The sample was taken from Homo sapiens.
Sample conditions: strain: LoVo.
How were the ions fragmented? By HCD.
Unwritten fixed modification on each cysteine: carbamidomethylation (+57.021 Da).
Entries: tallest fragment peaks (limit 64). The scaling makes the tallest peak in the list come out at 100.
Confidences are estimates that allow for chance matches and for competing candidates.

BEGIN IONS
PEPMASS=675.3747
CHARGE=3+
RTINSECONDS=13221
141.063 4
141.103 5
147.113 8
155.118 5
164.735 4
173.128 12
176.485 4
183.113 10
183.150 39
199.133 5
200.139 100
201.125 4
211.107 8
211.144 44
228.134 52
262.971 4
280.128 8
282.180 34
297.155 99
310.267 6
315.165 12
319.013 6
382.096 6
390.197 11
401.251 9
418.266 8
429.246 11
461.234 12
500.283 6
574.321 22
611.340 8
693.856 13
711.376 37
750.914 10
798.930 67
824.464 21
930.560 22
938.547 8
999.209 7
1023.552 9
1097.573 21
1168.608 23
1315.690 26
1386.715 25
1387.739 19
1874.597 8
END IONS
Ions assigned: 147.113 = y1+ +K, 390.197 = y3+ +NE, 461.234 = y4+ +A, 574.321 = y5+ +L, 711.376 = y6+ +H, 824.464 = y7+ +L, 1097.573 = y9+ +CL, 1168.608 = y10+ +A, 1315.690 = y11+ +F, 1386.715 = y12+ +A, 693.856 = y12++, 798.930 = y14++ +PL, 228.134 = b2+ +NL, 315.165 = b3+ +S, 211.107 = b2-NH3+, 297.155 = b3-H2O+, 200.139 = a2+, 173.128 = LS-CO internal, 183.113 = LS-H2O internal, 183.150 = IP-CO internal, 201.125 = LS internal, 211.144 = IP internal, 282.180 = PLA internal, 429.246 = PLAF internal, 500.283 = PLAFA internal
Top candidate: NLSIPLAFACLLHLANEK
Confidence: 99%
Elemental formula: C92H150N24O25S
Monoisotopic mass: 2023.0925 Da
Precursor error: +4.8 ppm
Explained intensity: 81%
Backbone bonds with an ion: 13 of 17
Protein: Condensin complex subunit 2 (NCAPH, Q15003)
Position in protein: 705-722
Measured neutral mass: 2023.102 Da
Residues whose order the peaks leave open: N1-L2, P5-L6, C10-L11, N16-E17